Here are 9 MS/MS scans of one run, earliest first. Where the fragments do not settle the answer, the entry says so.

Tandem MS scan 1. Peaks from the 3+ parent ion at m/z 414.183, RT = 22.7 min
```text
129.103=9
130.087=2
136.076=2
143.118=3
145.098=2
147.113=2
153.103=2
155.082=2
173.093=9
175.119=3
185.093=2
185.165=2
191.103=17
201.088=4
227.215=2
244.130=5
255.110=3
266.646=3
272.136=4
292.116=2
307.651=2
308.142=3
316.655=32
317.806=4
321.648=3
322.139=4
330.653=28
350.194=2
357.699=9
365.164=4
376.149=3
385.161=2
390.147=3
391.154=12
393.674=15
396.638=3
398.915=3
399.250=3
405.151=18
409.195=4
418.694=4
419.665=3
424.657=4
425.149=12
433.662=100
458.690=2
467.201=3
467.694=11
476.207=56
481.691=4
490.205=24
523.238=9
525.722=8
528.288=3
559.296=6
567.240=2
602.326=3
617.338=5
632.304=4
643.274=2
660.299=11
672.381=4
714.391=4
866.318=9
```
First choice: DRHNHC[+45.9877]GIATA, 90%
Observed mass: 1239.527 Da
Matched peaks:
m/z 173.093: y2-H2O
m/z 191.103: y2
m/z 244.130: y3-H2O
m/z 255.110: b2-NH3
m/z 272.136: b2
m/z 321.648: b5-H2O(2+)
m/z 322.139: b5-NH3(2+)
m/z 330.653: b5(2+)
m/z 396.638: b6-NH3(2+)
m/z 405.151: b6(2+)
m/z 409.195: b3
m/z 424.657: b7-H2O(2+)
m/z 425.149: b7-NH3(2+)
m/z 433.662: b7(2+)
m/z 481.691: b8-NH3(2+)
m/z 490.205: b8(2+)
m/z 523.238: b4
m/z 525.722: b9(2+)
m/z 567.240: b10-H2O(2+)
m/z 632.304: a5
m/z 643.274: b5-NH3
m/z 660.299: b5
m/z 866.318: b7

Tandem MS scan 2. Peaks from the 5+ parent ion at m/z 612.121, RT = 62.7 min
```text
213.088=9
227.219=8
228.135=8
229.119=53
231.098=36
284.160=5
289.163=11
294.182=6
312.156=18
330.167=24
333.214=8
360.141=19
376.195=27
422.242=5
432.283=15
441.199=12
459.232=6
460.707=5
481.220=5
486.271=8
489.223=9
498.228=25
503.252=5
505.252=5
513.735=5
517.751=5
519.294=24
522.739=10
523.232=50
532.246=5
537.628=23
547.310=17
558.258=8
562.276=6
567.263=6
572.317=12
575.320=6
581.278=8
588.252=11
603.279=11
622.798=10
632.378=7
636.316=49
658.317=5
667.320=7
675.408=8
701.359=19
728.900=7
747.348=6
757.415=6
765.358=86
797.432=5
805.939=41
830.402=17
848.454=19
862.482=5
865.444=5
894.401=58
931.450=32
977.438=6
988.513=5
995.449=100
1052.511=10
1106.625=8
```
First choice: SIEMHHQGLQTALPGHNVGFNIKN[Deamidated]VSVK, 90%
Observed mass: 3055.569 Da | Order not shown by the fragments: S1-E3, M4-G8, L9-Q10, T11-A12, H16-V18, G19-I22, S26-K28
Matched peaks:
m/z 312.156: b3-H2O
m/z 330.167: b3
m/z 333.214: y3
m/z 432.283: y4
m/z 460.707: b8(2+)
m/z 486.271: y13(3+)
m/z 505.252: int PGHNV
m/z 537.628: y15(3+)
m/z 547.310: y5
m/z 562.276: int PGHNVG
m/z 575.320: y16(3+)
m/z 581.278: b10(2+)
m/z 622.798: b11-H2O(2+)
m/z 658.317: b12-H2O(2+)
m/z 667.320: b12(2+)
m/z 675.408: y6
m/z 728.900: y13(2+)
m/z 757.415: y14(2+)
m/z 797.432: y15-NH3(2+)
m/z 805.939: y15(2+)
m/z 862.482: y16(2+)
m/z 1106.625: y10

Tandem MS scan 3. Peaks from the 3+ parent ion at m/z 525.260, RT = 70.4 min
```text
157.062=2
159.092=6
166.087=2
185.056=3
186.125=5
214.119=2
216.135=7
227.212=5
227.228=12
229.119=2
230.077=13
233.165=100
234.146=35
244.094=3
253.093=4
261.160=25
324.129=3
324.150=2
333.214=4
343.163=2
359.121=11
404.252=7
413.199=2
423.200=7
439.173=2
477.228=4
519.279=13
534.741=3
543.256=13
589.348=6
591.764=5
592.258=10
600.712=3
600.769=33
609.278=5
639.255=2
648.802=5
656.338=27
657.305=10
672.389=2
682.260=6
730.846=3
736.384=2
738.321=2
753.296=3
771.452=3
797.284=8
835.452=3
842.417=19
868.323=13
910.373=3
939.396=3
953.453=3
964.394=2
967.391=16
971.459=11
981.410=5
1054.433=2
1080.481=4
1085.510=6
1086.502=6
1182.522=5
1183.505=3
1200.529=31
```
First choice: IFIN[Deamidated]NEWHDAVSK, 95%
Observed mass: 1572.758 Da | Order not shown by the fragments: S12-K13
Matched peaks:
m/z 159.092: immonium W
m/z 216.135: y2-H2O
m/z 229.119: int IN[Deamidated]
m/z 230.077: int N[Deamidated]N
m/z 233.165: a2
m/z 234.146: y2
m/z 244.094: int NE
m/z 253.093: int HD
m/z 261.160: b2
m/z 324.129: int HDA
m/z 333.214: y3
m/z 343.163: int IN[Deamidated]N
m/z 359.121: int N[Deamidated]NE
m/z 404.252: y4
m/z 413.199: y7-NH3(2+)
m/z 423.200: int HDAV
m/z 439.173: int WHD
m/z 477.228: y8-H2O(2+)
m/z 519.279: y5
m/z 534.741: y9-NH3(2+)
m/z 543.256: y9(2+)
m/z 591.764: y10-H2O(2+)
m/z 592.258: y10-NH3(2+)
m/z 600.769: y10(2+)
m/z 648.802: y11-NH3(2+)
m/z 656.338: y6
m/z 657.305: y11(2+)
m/z 730.846: y12(2+)
m/z 842.417: y7
m/z 953.453: y8-H2O
m/z 971.459: y8
m/z 1085.510: y9
m/z 1182.522: y10-H2O
m/z 1183.505: y10-NH3
m/z 1200.529: y10

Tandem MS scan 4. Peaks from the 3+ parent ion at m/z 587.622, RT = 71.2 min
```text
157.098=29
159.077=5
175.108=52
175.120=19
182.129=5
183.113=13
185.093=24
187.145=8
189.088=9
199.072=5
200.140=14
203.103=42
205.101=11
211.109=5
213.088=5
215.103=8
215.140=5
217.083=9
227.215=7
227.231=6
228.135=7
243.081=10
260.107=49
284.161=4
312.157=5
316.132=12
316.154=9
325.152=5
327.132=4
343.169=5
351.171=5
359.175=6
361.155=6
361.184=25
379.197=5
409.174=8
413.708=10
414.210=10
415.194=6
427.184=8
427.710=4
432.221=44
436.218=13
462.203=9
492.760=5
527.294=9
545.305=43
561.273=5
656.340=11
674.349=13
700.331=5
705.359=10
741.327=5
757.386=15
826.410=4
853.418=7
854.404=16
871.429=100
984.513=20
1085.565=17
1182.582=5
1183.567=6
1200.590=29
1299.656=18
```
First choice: TTMQVDTLNT[Dehydrated]ELAGER, 90%
Observed mass: 1759.844 Da | Order not shown by the fragments: M3-Q4, G14-E15
Matched peaks:
m/z 175.108: a2
m/z 175.120: y1
m/z 185.093: b2-H2O
m/z 187.145: int TL-CO
m/z 189.088: int DT-CO
m/z 199.072: int DT-H2O
m/z 200.140: int QV-CO
m/z 203.103: b2
m/z 213.088: int T[Dehydrated]E
m/z 215.103: int VD
m/z 215.140: int TL
m/z 217.083: int DT
m/z 228.135: int QV
m/z 260.107: int MQ
m/z 316.132: b3-H2O
m/z 316.154: int VDT
m/z 327.132: int NT[Dehydrated]E
m/z 343.169: y3-H2O
m/z 359.175: int MQV
m/z 361.155: int TMQ
m/z 361.184: y3
m/z 379.197: y7(2+)
m/z 414.210: y4-H2O
m/z 415.194: y4-NH3
m/z 432.221: y4
m/z 436.218: y8(2+)
m/z 462.203: b4
m/z 492.760: y9(2+)
m/z 527.294: y5-H2O
m/z 545.305: y5
m/z 561.273: b5
m/z 656.340: y6-H2O
m/z 674.349: y6
m/z 705.359: y13-H2O(2+)
m/z 757.386: y7
m/z 853.418: y8-H2O
m/z 854.404: y8-NH3
m/z 871.429: y8
m/z 984.513: y9
m/z 1085.565: y10
m/z 1182.582: y11-H2O
m/z 1183.567: y11-NH3
m/z 1200.590: y11
m/z 1299.656: y12

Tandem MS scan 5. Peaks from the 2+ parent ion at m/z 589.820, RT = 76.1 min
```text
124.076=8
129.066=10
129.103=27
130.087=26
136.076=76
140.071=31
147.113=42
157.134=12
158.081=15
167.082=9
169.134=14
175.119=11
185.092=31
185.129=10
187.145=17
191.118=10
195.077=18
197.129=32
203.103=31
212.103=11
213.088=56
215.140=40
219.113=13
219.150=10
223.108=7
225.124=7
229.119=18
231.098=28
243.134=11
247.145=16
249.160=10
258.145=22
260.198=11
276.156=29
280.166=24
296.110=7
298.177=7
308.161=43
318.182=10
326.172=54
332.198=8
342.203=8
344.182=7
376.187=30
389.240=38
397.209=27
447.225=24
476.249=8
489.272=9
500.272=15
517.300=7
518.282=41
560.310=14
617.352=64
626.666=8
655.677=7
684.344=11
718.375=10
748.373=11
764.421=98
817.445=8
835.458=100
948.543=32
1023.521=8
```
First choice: Q[Deamidated]TLAFVEIEK, 99%
Observed mass: 1177.625 Da | Order not shown by the fragments: Q1-T2
Matched peaks:
m/z 129.103: y1-H2O
m/z 130.087: y1-NH3
m/z 147.113: y1
m/z 157.134: int LA-CO
m/z 185.129: int LA
m/z 187.145: int TL-CO
m/z 191.118: int AF-CO
m/z 197.129: int TL-H2O
m/z 203.103: a2
m/z 213.088: b2-H2O
m/z 215.140: int TL
m/z 219.113: int AF
m/z 219.150: int FV-CO
m/z 225.124: int EI-H2O
m/z 229.119: int VE
m/z 231.098: b2
m/z 243.134: int EI
m/z 247.145: int FV
m/z 258.145: y2-H2O
m/z 276.156: y2
m/z 318.182: int AFV
m/z 326.172: b3-H2O
m/z 332.198: int LAF
m/z 342.203: int VEI
m/z 344.182: b3
m/z 376.187: int FVE
m/z 389.240: y3
m/z 397.209: b4-H2O
m/z 447.225: int AFVE
m/z 489.272: int FVEI
m/z 500.272: y4-H2O
m/z 518.282: y4
m/z 617.352: y5
m/z 764.421: y6
m/z 817.445: y7-H2O
m/z 835.458: y7
m/z 948.543: y8

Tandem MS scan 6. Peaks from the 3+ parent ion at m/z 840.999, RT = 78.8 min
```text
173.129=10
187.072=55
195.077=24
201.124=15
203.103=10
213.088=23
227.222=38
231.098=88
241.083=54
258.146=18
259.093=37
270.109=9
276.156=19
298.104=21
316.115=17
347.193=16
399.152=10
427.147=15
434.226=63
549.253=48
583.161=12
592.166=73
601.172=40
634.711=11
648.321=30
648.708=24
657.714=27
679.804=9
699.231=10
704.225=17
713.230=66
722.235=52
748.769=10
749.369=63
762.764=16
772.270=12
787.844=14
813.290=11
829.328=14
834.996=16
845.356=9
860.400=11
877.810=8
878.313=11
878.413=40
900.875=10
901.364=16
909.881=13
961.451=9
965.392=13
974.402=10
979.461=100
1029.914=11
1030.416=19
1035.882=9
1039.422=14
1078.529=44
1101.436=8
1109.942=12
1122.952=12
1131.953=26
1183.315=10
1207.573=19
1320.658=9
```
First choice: EEGEEEEDTDLEVTETVDSAEK with a calcium ion in place of two protons (+37.947 Da); the site is not settled, 90%
Observed mass: 2519.975 Da
Matched peaks:
m/z 173.129: int VT-CO
m/z 187.072: int EG
m/z 201.124: int VT
m/z 231.098: a2
m/z 241.083: b2-H2O
m/z 258.146: y2-H2O
m/z 259.093: b2
m/z 276.156: y2
m/z 298.104: b3-H2O
m/z 316.115: b3
m/z 347.193: y3
m/z 427.147: b4-H2O
m/z 434.226: y4
m/z 549.253: y5
m/z 648.321: y6
m/z 749.369: y7
m/z 834.996: prec-H2O(3+)
m/z 845.356: y15(2+)
m/z 860.400: y8-H2O
m/z 878.413: y8
m/z 900.875: y16-H2O(2+)
m/z 901.364: y16-NH3(2+)
m/z 909.881: y16(2+)
m/z 961.451: y9-H2O
m/z 965.392: y17-H2O(2+)
m/z 974.402: y17(2+)
m/z 979.461: y9
m/z 1029.914: y18-H2O(2+)
m/z 1030.416: y18-NH3(2+)
m/z 1078.529: y10
m/z 1122.952: y20-H2O(2+)
m/z 1131.953: y20(2+)
m/z 1207.573: y11
m/z 1320.658: y12

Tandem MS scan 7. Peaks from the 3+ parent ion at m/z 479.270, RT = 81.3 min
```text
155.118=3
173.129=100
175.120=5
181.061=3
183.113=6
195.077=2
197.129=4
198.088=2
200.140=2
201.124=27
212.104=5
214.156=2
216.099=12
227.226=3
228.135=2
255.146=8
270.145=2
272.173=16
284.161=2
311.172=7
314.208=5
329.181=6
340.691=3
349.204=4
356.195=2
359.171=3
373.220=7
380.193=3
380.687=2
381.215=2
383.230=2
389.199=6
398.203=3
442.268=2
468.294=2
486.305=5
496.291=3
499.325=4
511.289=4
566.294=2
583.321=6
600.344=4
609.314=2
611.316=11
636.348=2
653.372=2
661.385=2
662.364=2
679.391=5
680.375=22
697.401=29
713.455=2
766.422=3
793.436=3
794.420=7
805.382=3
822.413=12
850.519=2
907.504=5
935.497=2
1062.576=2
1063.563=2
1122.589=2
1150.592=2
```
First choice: SILSQIN[Ammonia-loss]PNLTPR, 60%; or SILSQINPN[Ammonia-loss]LTPR, 10%; or something else, 30%
Same sequence; the site is what is uncertain.
Observed mass: 1434.788 Da
Matched peaks under the best match:
m/z 173.129: a2
m/z 175.120: y1
m/z 183.113: b2-H2O
m/z 195.077: int N[Ammonia-loss]P
m/z 198.088: int SQ-H2O
m/z 200.140: int NL-CO
m/z 201.124: b2
m/z 212.104: int PN
m/z 216.099: int SQ
m/z 228.135: int NL
m/z 255.146: y2-NH3
m/z 272.173: y2
m/z 311.172: int LSQ-H2O
m/z 314.208: b3
m/z 329.181: int LSQ
m/z 340.691: y6-NH3(2+)
m/z 349.204: y6(2+)
m/z 356.195: y3-NH3
m/z 373.220: y3
m/z 383.230: b4-H2O
m/z 389.199: y7-NH3(2+)
m/z 442.268: int ILSQ
m/z 468.294: y4-H2O
m/z 486.305: y4
m/z 511.289: b5-H2O
m/z 583.321: y5-NH3
m/z 600.344: y5
m/z 679.391: y6-H2O
m/z 680.375: y6-NH3
m/z 697.401: y6
m/z 794.420: y7
m/z 907.504: y8
m/z 1122.589: y10

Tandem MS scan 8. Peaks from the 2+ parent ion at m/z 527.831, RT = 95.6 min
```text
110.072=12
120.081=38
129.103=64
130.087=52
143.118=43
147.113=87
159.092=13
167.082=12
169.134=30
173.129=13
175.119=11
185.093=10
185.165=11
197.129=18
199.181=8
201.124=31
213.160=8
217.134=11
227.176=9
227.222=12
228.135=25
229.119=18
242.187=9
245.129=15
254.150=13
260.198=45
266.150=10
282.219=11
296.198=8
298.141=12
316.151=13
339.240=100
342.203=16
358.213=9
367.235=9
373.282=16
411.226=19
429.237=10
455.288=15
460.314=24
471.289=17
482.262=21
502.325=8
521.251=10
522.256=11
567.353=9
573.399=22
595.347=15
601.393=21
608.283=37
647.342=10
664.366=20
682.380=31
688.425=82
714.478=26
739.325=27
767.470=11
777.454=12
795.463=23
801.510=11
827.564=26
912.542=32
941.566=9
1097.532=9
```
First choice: GIT[Dehydrated]IDISLLK, 85%; or something else, 15%
Observed mass: 1053.647 Da | Order not shown by the fragments: G1-T3
Matched peaks:
m/z 129.103: y1-H2O
m/z 130.087: y1-NH3
m/z 143.118: a2
m/z 147.113: y1
m/z 242.187: y2-H2O
m/z 254.150: b3
m/z 260.198: y2
m/z 298.141: int DIS-H2O
m/z 316.151: int DIS
m/z 339.240: a4
m/z 342.203: int IDI
m/z 367.235: b4
m/z 373.282: y3
m/z 429.237: int IDIS
m/z 460.314: y4
m/z 482.262: b5
m/z 567.353: a6
m/z 573.399: y5
m/z 595.347: b6
m/z 664.366: b7-H2O
m/z 682.380: b7
m/z 688.425: y6
m/z 767.470: a8
m/z 777.454: b8-H2O
m/z 795.463: b8
m/z 801.510: y7

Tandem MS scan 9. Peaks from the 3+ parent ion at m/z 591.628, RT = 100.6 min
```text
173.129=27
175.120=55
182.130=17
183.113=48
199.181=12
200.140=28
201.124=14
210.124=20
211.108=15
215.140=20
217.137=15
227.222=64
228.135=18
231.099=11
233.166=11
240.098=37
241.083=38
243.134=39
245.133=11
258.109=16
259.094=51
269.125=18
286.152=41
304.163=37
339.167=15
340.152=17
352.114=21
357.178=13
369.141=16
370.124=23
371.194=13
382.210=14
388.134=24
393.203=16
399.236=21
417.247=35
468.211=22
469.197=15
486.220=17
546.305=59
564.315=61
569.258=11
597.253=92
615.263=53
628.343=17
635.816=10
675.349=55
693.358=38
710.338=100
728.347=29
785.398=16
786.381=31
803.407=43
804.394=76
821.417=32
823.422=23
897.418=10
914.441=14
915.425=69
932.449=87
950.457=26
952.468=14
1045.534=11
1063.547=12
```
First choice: none found
Observed mass: 1771.862 Da

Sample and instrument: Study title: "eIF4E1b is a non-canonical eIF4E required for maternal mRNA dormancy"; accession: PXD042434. Sampled organism(s): Danio rerio. The study asks how the germline-specific cap-binding protein eIF4E1b stores and represses maternal mRNAs in zebrafish. Interaction partners were identified by anti-GFP immunoprecipitation with mass spectrometry from oocytes and embryos expressing GFP-tagged eIF4E1b or eIF4E1c, with wild-type lysates as bead controls. TMT proteomics of embryo stages and proteomics of mutant gonads were also performed. Cleaved with trypsin. Which fragmentation method? HCD.